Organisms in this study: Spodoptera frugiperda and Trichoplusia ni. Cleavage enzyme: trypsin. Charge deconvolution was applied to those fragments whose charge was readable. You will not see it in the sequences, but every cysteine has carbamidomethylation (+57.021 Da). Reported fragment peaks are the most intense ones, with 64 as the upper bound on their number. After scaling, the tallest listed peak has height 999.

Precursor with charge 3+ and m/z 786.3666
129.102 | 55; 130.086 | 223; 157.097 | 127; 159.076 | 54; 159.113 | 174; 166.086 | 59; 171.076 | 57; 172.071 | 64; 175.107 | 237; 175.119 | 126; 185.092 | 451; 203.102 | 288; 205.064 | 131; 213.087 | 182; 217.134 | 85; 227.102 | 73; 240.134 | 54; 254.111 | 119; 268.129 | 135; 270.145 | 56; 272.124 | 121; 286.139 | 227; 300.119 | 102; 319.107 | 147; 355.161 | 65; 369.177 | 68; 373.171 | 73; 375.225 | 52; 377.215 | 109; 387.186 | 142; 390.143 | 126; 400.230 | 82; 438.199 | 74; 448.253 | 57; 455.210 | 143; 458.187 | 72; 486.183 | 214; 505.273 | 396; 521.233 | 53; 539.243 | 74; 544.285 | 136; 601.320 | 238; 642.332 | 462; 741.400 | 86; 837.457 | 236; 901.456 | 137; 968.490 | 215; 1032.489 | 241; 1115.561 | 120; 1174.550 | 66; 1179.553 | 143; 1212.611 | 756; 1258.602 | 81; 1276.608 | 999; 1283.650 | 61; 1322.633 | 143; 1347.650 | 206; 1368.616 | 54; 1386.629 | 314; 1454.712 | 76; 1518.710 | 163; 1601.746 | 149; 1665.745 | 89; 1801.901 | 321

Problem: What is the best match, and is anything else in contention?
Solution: TTTTSTVM[Oxidation]GNAPFGSM[Oxidation]VHGATTR - 99%

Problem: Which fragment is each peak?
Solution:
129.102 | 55 ?; 130.086 | 223 ?; 157.097 | 127 ?; 159.076 | 54 ?; 159.113 | 174 ?; 166.086 | 59 ?; 171.076 | 57 ?; 172.071 | 64 GN internal; 175.107 | 237 a2; 175.119 | 126 y1; 185.092 | 451 b2-H2O; 203.102 | 288 b2; 205.064 | 131 M[Oxidation]G internal; 213.087 | 182 ?; 217.134 | 85 ?; 227.102 | 73 ?; 240.134 | 54 ?; 254.111 | 119 ?; 268.129 | 135 ?; 270.145 | 56 ?; 272.124 | 121 ?; 286.139 | 227 b3-H2O; 300.119 | 102 ?; 319.107 | 147 M[Oxidation]GN internal; 355.161 | 65 ?; 369.177 | 68 ?; 373.171 | 73 ?; 375.225 | 52 ?; 377.215 | 109 y3; 387.186 | 142 b4-H2O; 390.143 | 126 M[Oxidation]GNA internal; 400.230 | 82 ?; 438.199 | 74 ?; 448.253 | 57 y4; 455.210 | 143 ?; 458.187 | 72 ?; 486.183 | 214 ?; 505.273 | 396 y5; 521.233 | 53 ?; 539.243 | 74 ?; 544.285 | 136 ?; 601.320 | 238 ?; 642.332 | 462 y6; 741.400 | 86 y7; 837.457 | 236 ?; 901.456 | 137 ?; 968.490 | 215 y10-CH4SO; 1032.489 | 241 y10; 1115.561 | 120 y11-CH4SO; 1174.550 | 66 ?; 1179.553 | 143 y11; 1212.611 | 756 y12-CH4SO; 1258.602 | 81 y12-H2O; 1276.608 | 999 y12; 1283.650 | 61 y13-CH4SO; 1322.633 | 143 ?; 1347.650 | 206 y13; 1368.616 | 54 ?; 1386.629 | 314 ?; 1454.712 | 76 y15-CH4SO; 1518.710 | 163 y15; 1601.746 | 149 y16-CH4SO; 1665.745 | 89 y16; 1801.901 | 321 ?

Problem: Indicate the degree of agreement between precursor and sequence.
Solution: Error in ppm: -0.3 (calculated m/z 786.3669).

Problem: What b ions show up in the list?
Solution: b2.